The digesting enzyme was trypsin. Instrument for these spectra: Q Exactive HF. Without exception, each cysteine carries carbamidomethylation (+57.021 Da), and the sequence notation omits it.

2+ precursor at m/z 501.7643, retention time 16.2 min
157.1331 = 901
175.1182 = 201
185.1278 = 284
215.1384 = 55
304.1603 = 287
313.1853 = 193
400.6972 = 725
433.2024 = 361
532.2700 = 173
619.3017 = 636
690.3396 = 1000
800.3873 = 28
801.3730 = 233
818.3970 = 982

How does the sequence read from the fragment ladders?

Precursor record: m/z 501.7643 | charge 2+ | neutral mass 1001.514 Da.

y ladder (C-terminus first), start = water + proton (19.018):
y1 175.1182: +156.1004 = R
y2 304.1603: +129.0421 = E
y3 433.2024: +129.0421 = E
y4 532.2700: +99.0676 = V
y5 619.3017: +87.0317 = S
y6 690.3396: +71.0379 = A
y7 818.3970: +128.0574 = Q
From the last y ion up to MH+: 184.12 = perhaps A + L/I (order unknown)

With a proton (1.007) as the starting point, the b ladder from the N-terminus reads:
b2 185.1278: +184.1205 = perhaps A + L/I (order unknown)
b3 313.1853: +128.0575 = Q

What the steps support is [184.1205]QASVEER; they leave the rest open.

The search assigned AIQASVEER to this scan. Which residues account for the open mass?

184.1205 Da is AI, whose residues add up to 184.121.
Peptide mass: 1001.514 Da (calculated).

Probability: 99%
Peak annotations: 690.3396 -> y6; 818.3970 -> y7; 157.1331 -> a2; 400.6972 -> y7-H2O²⁺; 619.3017 -> y5; 433.2024 -> y3; 304.1603 -> y2; 185.1278 -> b2; 801.3730 -> y7-NH3; 175.1182 -> y1; 313.1853 -> b3; 532.2700 -> y4; 800.3873 -> y7-H2O